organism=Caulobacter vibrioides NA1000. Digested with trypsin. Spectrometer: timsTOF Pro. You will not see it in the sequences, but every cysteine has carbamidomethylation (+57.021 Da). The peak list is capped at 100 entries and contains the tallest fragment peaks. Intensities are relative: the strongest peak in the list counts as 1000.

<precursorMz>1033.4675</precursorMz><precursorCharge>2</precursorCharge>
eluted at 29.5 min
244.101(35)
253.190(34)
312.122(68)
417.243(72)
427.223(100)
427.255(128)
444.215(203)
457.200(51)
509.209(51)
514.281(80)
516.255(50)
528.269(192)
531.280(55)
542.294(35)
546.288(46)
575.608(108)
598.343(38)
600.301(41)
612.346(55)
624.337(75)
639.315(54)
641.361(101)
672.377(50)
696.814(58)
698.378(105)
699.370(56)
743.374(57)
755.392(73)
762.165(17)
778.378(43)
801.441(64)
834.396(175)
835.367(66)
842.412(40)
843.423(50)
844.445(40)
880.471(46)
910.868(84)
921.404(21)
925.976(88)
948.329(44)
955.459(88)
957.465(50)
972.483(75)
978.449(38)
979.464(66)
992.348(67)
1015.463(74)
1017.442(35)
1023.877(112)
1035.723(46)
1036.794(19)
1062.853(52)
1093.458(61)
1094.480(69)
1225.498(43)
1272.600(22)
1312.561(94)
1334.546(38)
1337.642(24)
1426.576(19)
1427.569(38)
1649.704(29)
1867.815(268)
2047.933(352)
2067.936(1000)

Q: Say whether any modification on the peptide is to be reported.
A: Yes, the peptide carries deamidation on N4.

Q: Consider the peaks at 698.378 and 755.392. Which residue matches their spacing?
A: The step is 57.014; glycine (G) has residue mass 57.021 and matches it.

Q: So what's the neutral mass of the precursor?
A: 2064.920 Da = 2 × (m/z − 1.00728).

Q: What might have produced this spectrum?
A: {"VVVN[Deamidated]DLGGSMDGSGGSSEAAQK": "fairly high"}

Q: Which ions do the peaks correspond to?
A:
417.243	y4
528.269	b5
546.288	y5
641.361	b6
698.378	b7
755.392	b8
834.396	y9
842.412	b9
955.459	b10-18
978.449	y11
1093.458	y12
1649.704	b18
1867.815	y20